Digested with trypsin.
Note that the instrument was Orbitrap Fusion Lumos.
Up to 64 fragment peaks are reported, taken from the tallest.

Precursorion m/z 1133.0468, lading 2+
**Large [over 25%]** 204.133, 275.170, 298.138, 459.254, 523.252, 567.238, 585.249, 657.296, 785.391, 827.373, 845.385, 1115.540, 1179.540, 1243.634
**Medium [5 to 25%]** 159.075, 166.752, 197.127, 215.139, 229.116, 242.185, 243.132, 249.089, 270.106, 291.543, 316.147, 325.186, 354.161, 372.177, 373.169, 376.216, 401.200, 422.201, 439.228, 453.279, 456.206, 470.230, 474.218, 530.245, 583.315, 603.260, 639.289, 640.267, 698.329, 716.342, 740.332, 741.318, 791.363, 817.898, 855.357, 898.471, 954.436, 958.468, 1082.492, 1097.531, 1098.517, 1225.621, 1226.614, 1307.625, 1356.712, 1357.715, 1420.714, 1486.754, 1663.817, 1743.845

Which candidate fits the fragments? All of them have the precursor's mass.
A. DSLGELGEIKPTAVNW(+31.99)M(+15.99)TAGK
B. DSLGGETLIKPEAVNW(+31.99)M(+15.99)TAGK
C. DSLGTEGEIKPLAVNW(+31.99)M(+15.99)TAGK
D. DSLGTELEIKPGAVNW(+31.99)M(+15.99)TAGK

Selected: D, DSLGTELEIKPGAVNW(+31.99)M(+15.99)TAGK. Per candidate, the matched b and y ions number 9 for A, 9 for B, 11 for C and 18 for D.

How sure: highly likely
Peaks accounted for: [(159.075, "internal GT"), (204.133, "y2"), (215.139, "internal EL-CO"), (242.185, "internal IK"), (243.132, "internal EL"), (249.089, "internal M(+15.99)T"), (275.170, "y3"), (298.138, "b3-H2O"), (316.147, "b3"), (325.186, "internal PGAV"), (354.161, "internal ELE-H2O"), (372.177, "internal ELE"), (373.169, "b4"), (376.216, "y4"), (401.200, "internal LGTE"), (439.228, "internal PGAVN"), (456.206, "b5-H2O"), (459.254, "y5-CH4SO"), (474.218, "b5"), (523.252, "y5"), (585.249, "b6-H2O"), (603.260, "b6"), (657.296, "internal PGAVNW(+31.99)"), (698.329, "b7-H2O"), (716.342, "b7"), (741.318, "y6"), (791.363, "y7-CH4SO"), (827.373, "b8-H2O"), (845.385, "b8"), (855.357, "y7"), (954.436, "y8"), (958.468, "b9"), (1082.492, "y10"), (1115.540, "y11-CH4SO"), (1179.540, "y11"), (1243.634, "y12-CH4SO"), (1307.625, "y12"), (1356.712, "y13-CH4SO"), (1357.715, "y13-CH4SO 13C"), (1420.714, "y13")]